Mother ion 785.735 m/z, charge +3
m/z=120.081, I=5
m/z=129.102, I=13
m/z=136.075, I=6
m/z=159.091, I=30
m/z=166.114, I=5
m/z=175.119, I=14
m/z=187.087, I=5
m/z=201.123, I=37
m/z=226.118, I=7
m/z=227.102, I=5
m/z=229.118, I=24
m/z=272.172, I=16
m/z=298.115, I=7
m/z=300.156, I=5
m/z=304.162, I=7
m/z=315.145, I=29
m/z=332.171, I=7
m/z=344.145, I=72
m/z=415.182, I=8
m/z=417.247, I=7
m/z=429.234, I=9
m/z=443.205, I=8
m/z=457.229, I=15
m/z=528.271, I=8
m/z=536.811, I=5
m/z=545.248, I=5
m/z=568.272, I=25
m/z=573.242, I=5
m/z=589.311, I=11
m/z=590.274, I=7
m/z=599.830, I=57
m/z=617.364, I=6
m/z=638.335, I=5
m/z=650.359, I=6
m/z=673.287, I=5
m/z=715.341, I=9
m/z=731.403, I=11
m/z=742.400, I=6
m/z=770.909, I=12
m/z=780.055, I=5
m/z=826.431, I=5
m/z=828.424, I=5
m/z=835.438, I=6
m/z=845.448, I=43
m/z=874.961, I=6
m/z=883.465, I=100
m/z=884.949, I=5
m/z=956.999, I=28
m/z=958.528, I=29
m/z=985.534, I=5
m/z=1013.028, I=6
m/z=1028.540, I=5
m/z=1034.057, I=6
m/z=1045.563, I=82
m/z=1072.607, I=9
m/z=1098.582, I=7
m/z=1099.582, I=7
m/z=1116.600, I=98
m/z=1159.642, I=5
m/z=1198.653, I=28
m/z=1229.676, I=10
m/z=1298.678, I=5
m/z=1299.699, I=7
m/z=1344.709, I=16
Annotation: y1 (175.12), y2++ (166.11), y11 (1198.65), y11++ (599.83), y14++ (742.40), y15++ (770.91), y17++ (883.47), y18++ (957.00), b3 (315.15), b4 (443.21), b5 (590.27), y16-NH3++ (826.43), y17-NH3++ (874.96), b5-NH3 (573.24), precursor-NH3+++ (780.06), internal EAV (300.16), internal PQGGID (568.27), immonium F (120.08), immonium W (159.09)
Likeliest peptide: GAWQFPQGGIDPGETALEAVRR (prob. 90%)
Modifications: none
Calculated monoisotopic mass: 2354.1767 Da
Cleavages seen: 8 of 21
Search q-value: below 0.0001
Protein: NUDIX hydrolase (Amuc_2021, B2UP60)
Organism: Akkermansia muciniphila
Order not fixed by the main ion series: G1-W3, P6-Q7, G9-D11, P12-V20

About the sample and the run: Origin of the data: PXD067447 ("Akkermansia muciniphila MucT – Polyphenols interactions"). This sample is of Akkermansia muciniphila ATCC BAA-835 origin. Digestion: trypsin. Instrument used: Orbitrap Exploris 480. Fragmentation used: HCD.